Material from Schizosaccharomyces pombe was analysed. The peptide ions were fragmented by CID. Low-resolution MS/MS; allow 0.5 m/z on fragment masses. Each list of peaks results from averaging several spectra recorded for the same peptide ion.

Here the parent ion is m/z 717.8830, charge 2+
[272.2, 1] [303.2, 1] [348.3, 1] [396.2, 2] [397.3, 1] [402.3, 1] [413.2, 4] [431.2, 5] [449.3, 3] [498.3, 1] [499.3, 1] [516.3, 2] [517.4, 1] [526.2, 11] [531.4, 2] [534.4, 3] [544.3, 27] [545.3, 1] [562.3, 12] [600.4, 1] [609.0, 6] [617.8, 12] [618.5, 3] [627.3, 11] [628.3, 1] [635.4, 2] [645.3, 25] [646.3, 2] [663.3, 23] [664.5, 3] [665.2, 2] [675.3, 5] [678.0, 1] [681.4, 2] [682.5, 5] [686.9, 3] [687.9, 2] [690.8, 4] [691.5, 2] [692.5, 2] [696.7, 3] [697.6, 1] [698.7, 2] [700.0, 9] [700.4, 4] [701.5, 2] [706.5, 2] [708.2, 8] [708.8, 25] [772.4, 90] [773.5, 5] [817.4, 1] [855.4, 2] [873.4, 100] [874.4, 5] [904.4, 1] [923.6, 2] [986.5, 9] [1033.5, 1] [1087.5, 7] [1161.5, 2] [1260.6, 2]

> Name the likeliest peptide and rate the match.
SLFTITPGSEQVR
Confidence: almost certain, 99%
Lower-ranked matches: nothing close

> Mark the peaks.
b4-18 (431.2), b4 (449.3), y4 (531.4), a5 (534.4), b5-18 (544.3), b5-18+i (545.3), b5 (562.3), y11^2 (617.8), b6-18 (645.3), b6-18+i (646.3), b6 (663.3), y6 (675.3), parent-18^2 (708.8), y7 (772.4), y7+i (773.5), b8 (817.4), y8 (873.4), y8+i (874.4), b9 (904.4), y9 (986.5), b10 (1033.5), y10 (1087.5), b11 (1161.5), b12 (1260.6)

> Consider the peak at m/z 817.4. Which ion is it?
The peak at m/z 817.4 is assigned to b8, which represents the first 8 residues (SLFTITPG), charge 1+.